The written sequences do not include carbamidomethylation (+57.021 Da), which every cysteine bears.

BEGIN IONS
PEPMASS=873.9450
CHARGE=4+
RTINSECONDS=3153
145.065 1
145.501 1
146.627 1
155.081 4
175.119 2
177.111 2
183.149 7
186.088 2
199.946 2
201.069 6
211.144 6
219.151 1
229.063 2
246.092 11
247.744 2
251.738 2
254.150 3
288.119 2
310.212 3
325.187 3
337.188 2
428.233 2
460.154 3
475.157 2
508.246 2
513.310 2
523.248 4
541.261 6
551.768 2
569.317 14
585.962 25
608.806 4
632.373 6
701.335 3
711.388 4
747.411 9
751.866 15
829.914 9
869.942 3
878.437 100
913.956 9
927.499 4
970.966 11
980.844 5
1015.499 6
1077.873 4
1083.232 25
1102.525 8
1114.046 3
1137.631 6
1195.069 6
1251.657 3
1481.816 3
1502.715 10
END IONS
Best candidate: MNPLVSVLHLYDVANAPGVTADISHMDTSAVVR (90%)
Molecular formula: C152H246N42O48S2; Monoisotopic mass: 3491.7541 Da; Share of listed intensity explained: 79%; Precursor neutral mass: 3491.751 Da; Order not shown by the fragments: M1-N2, P3-L10, Y11-A14, G18-V19, A21-I23, T28-V32
Identified fragments: {"PG internal": 155.081, "y1": 175.119, "PL-CO internal": 183.149, "AN internal": 186.088, "PL internal": 211.144, "b2-NH3": 229.063, "b2": 246.092, "PGV internal": 254.150, "TAD internal": 288.119, "PLV internal": 310.212, "NPL internal": 325.187, "y9 2+": 508.246, "y5-H2O": 513.310, "PGVTAD internal": 541.261, "y10 2+": 551.768, "y17 3+": 585.962, "y6": 632.373, "y13 2+": 701.335, "y7": 747.411, "y14 2+": 751.866, "y16 2+": 829.914, "y17-NH3 2+": 869.942, "y8": 878.437, "y18 2+": 913.956, "y19 2+": 970.966, "y9": 1015.499, "y31 3+": 1083.232, "y10": 1102.525, "y23 2+": 1195.069, "y14": 1502.715}

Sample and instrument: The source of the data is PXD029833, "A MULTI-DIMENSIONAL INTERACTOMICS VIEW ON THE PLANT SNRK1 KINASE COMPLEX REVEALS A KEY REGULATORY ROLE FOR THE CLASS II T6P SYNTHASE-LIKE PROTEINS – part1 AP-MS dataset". This one is from Arabidopsis thaliana. enzyme=trypsin.